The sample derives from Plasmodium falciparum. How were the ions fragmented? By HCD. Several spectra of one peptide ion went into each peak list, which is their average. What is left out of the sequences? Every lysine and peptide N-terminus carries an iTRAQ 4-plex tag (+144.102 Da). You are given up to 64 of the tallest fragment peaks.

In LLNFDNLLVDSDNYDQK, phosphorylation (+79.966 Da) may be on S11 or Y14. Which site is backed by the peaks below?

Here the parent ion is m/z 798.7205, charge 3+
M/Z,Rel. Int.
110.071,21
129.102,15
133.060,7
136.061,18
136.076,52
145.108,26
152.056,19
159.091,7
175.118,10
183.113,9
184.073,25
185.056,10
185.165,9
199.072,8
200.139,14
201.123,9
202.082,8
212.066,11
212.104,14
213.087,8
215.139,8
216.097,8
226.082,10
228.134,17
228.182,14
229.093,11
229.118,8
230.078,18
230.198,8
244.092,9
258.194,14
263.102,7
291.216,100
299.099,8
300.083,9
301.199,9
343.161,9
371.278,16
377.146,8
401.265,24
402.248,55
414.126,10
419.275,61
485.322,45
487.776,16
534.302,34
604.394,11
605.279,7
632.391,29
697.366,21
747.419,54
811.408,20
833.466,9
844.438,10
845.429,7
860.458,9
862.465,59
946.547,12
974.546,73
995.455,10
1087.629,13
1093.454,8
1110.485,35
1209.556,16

Modification site S11, peptide LLNFDNLLVDS[+79.9663]DNYDQK. S11 accounts for y4 at 697.366 and y5 at 811.408, which Y14 cannot do.

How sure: high
Peak identities: imm(Y) = 136.076; intact tag = 145.108; LN-CO internal = 200.139; DN-CO internal = 202.082; DQ-CO internal = 216.097; LN internal = 228.134; DN internal = 230.078; a1 = 230.198; DQ internal = 244.092; b1 = 258.194; FD internal = 263.102; y1 = 291.216; DNL internal = 343.161; b2 = 371.278; NFD internal = 377.146; y2-H2O = 401.265; y2-NH3 = 402.248; y2 = 419.275; b3 = 485.322; y3 = 534.302; a4 = 604.394; y9-H3PO4(2+) = 605.279; b4 = 632.391; y4 = 697.366; b5 = 747.419; y5 = 811.408; b6-NH3 = 844.438; b6-NH3 M+1 = 845.429; a7 = 946.547; b7 = 974.546; y7-H3PO4 = 995.455; b8 = 1087.629; y8-H3PO4 = 1110.485; y9-H3PO4 = 1209.556